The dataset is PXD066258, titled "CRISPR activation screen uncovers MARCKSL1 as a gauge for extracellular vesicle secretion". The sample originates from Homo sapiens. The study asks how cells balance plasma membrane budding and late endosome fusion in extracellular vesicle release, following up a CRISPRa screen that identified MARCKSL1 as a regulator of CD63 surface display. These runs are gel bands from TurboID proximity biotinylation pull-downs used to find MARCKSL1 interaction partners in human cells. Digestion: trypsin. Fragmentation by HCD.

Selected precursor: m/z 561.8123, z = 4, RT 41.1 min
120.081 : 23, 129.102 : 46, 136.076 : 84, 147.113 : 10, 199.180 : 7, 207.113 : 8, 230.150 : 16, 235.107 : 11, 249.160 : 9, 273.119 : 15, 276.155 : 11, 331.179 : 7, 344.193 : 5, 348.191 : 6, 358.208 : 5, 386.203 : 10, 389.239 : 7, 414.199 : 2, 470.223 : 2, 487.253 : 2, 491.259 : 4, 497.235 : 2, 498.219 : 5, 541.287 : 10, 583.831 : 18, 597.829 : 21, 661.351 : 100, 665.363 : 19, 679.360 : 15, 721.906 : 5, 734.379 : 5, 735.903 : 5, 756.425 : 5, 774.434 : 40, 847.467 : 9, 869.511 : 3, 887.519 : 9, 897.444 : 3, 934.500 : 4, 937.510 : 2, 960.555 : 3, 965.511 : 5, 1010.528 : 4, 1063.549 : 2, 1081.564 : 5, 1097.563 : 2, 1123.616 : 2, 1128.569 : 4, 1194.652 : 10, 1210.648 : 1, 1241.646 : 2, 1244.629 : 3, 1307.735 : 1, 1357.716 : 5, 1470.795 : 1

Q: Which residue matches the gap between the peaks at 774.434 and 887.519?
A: Measured gap 113.085 versus residue mass 113.084: a match to leucine or isoleucine (L/I).

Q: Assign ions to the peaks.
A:
147.113 y1 +K
276.155 y2 +E
389.239 y3 +L
661.351 y6 +TGN
331.179 y6++
774.434 y7 +I
887.519 y8 +L
230.150 b2 +TK
344.193 b3 +N
491.259 b4 +F
734.379 b6 +DK
847.467 b7 +L
934.500 b8 +S
1081.564 b9 +F
541.287 b9++
1194.652 b10 +L
597.829 b10++
1357.716 b11 +Y
679.360 b11++
1470.795 b12 +L
735.903 b12++
129.102 y1-H2O
756.425 y7-H2O
869.511 y8-H2O
1063.549 b9-H2O
207.113 internal SF-CO
235.107 internal SF
273.119 internal TGN
348.191 internal LSF
386.203 internal ITGN
414.199 internal GNLE
120.081 imm(F)
136.076 imm(Y)

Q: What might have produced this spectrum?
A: TKNFDKLSFLYLITGNLEK 0.99

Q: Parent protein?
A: Coatomer subunit alpha (COPA, P53621), residues 697 to 715.

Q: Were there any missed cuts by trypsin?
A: 2 altogether: after K2 and K6.

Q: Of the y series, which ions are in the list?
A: y1, y2, y3, y6, y7 and y8.

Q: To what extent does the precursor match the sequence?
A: Taking 561.8123 as the calculated m/z, the error equals 0.0 ppm.